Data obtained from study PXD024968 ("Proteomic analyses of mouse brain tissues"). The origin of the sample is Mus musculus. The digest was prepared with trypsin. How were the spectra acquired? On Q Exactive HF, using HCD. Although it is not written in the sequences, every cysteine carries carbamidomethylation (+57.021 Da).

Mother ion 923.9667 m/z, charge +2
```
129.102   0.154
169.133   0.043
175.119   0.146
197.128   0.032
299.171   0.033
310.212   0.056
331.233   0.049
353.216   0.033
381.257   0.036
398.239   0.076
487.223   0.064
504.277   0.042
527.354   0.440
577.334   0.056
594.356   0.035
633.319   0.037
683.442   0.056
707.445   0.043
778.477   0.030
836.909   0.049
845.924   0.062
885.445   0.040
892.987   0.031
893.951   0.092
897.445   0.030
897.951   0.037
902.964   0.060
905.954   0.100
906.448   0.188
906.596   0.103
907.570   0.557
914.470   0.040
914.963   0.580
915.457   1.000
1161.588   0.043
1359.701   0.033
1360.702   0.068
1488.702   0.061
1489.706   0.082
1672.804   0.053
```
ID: QRSDLSRELEEISER (probable, 90%)
Modified residues: none
Calculated monoisotopic mass: 1845.9181 Da
Explained intensity: 43%
Backbone bonds with an ion: 4 of 14
Observed mass: 1845.919 Da
Order not fixed by the main ion series: Q1-D4, L5-E10, I12-E14
Peak identities: y1 at 175.12; y4 at 504.28; y5 at 633.32; y11 at 1360.70; b4 at 487.22; b14 at 1672.80; b14++ at 836.91; p-H2O++ at 914.96; p-NH3++ at 915.46